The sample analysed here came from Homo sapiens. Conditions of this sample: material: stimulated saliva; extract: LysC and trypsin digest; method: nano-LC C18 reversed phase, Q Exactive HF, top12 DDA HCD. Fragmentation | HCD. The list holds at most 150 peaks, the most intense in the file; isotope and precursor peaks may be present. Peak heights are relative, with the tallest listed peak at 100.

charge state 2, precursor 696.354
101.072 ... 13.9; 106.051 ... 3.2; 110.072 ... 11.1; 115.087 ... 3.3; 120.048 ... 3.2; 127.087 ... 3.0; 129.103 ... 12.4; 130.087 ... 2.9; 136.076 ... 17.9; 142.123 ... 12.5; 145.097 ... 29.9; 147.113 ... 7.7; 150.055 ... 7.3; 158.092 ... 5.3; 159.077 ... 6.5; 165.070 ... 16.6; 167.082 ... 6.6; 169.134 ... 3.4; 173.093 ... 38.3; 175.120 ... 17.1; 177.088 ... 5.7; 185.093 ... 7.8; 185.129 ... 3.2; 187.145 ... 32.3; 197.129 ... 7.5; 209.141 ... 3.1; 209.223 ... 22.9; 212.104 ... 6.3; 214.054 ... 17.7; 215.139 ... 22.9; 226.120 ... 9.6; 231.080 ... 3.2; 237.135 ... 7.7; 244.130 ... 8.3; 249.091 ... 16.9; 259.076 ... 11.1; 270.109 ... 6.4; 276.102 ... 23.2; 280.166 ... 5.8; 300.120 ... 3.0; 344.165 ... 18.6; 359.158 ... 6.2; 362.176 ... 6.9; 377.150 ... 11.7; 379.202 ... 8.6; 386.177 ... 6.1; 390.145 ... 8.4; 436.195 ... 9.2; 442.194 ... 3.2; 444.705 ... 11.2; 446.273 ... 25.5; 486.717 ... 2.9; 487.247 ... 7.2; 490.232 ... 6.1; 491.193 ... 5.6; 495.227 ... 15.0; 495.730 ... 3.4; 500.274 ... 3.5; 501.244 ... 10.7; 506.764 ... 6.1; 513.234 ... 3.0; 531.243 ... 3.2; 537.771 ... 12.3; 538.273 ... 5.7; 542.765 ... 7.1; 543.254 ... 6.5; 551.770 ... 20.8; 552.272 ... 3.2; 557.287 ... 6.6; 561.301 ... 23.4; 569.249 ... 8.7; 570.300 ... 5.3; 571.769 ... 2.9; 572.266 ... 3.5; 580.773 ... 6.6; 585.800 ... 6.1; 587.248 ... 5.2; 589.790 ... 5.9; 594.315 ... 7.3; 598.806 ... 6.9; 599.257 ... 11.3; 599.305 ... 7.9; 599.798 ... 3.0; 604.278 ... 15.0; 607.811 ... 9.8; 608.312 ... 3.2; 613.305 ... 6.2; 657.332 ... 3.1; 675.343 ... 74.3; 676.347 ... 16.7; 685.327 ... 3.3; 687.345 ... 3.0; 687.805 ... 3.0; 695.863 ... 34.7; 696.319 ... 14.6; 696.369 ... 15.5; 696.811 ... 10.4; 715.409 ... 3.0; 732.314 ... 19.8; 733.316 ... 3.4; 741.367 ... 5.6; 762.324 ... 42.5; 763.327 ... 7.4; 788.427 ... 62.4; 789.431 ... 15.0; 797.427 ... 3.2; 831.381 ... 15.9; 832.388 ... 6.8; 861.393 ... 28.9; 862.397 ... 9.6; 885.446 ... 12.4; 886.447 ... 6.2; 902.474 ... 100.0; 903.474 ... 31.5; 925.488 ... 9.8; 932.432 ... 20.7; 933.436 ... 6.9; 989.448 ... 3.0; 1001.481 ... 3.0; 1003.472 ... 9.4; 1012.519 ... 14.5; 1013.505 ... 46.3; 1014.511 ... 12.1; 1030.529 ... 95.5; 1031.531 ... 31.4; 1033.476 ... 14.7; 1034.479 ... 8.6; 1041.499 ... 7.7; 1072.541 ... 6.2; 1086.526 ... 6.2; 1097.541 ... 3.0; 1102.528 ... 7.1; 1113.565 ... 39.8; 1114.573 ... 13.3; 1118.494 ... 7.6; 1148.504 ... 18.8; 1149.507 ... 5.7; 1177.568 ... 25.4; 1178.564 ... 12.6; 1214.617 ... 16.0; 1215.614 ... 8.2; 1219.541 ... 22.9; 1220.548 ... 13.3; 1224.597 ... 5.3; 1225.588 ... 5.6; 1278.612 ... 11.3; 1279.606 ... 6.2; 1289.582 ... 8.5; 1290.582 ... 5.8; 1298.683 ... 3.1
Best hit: ITM(+15.99)QNLNDRLAS (prob. 0.50); or LTM(+15.99)QNLNDRLAS (prob. 0.50)
The sequence fits with Ile and with Leu.
Matched peaks (top candidate): 101.072 is immonium Q; 106.051 is y1; 159.077 is y2-H2O; 177.088 is y2; 185.129 is internal LA; 187.145 is a2; 197.129 is b2-H2O; 215.139 is b2; 231.080 is internal TM(+15.99)-H2O; 249.091 is internal TM(+15.99); 276.102 is internal M(+15.99)Q; 344.165 is b3-H2O; 362.176 is b3; 377.150 is internal TM(+15.99)Q; 386.177 is internal NDR; 390.145 is internal M(+15.99)QN; 446.273 is y4; 490.232 is b4; 491.193 is internal TM(+15.99)QN; 506.764 is y9-H2O(2+); 542.765 is b9-H2O(2+); 543.254 is b9-NH3(2+); 551.770 is b9(2+); 552.272 is b9(2+) M+1; 561.301 is y5; 580.773 is y10-NH3(2+); 587.248 is b5-NH3; 599.305 is b10-H2O(2+); 599.798 is b10-NH3(2+); 604.278 is b5; 657.332 is y6-H2O; 675.343 is y6; 676.347 is y6 M+1; 687.345 is parent-H2O(2+); 788.427 is y7; 789.431 is y7 M+1; 885.446 is y8-NH3; 886.447 is y8-NH3 M+1; 902.474 is y8; 903.474 is y8 M+1; 1012.519 is y9-H2O; 1013.505 is y9-NH3; 1014.511 is y9-NH3 M+1; 1030.529 is y9; 1031.531 is y9 M+1; 1102.528 is b9; 1113.565 is y10-CH4SO; 1114.573 is y10-CH4SO M+1; 1177.568 is y10; 1178.564 is y10 M+1; 1214.617 is y11-CH4SO; 1215.614 is y11-CH4SO M+1; 1278.612 is y11; 1279.606 is y11 M+1